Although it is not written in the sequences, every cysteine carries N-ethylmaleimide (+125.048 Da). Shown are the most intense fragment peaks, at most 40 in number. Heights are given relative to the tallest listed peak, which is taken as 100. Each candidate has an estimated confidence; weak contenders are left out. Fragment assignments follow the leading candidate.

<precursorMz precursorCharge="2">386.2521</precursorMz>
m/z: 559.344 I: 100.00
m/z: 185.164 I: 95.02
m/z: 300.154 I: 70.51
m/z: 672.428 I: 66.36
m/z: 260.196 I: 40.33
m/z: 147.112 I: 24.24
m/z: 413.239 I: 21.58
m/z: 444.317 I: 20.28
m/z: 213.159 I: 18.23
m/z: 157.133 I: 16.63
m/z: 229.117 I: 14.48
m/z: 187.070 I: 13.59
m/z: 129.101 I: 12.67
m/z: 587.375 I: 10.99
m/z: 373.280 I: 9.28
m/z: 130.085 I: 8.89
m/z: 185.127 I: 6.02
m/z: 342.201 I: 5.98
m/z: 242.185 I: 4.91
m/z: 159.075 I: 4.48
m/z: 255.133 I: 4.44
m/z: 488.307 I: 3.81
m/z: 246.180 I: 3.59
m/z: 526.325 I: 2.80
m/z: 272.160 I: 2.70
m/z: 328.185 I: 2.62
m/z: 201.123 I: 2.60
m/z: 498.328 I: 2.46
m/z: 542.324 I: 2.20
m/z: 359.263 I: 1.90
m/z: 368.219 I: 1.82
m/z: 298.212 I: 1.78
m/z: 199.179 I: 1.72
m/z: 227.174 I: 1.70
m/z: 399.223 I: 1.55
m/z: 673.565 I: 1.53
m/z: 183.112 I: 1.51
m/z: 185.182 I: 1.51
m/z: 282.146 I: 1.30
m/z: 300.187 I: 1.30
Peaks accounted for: y1+ (147.112); y2+ (260.196); y3+ (373.280); y4+ (444.317); y5+ (559.344); y6+ (672.428); b2+ (213.159); b3+ (328.185); b4+ (399.223); y1-H2O+ (129.101); y1-NH3+ (130.085); y2-H2O+ (242.185); a2+ (185.164); a3+ (300.187); AL-CO internal (157.133); DA-CO internal (159.075); AL internal (185.127); DA internal (187.070); LL-CO internal (199.179); LD-CO internal (201.123); LL internal (227.174); LD internal (229.117); ALL internal (298.212); LDA internal (300.154); LDAL internal (413.239)
Matches: {"VLDALLK": 0.75, "VLDAILK": 0.20}
Measured neutral mass: 770.490 Da

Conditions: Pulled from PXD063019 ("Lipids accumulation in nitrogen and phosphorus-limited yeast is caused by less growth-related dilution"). Species listed for the study: Yarrowia lipolytica and Rhodotorula toruloides. Sample conditions: strain: IFO0880; material: cells; method: label-free data-dependent acquisition, Orbitrap Fusion Lumos. Digestion of the proteins employed trypsin. The data were collected using HCD fragmentation.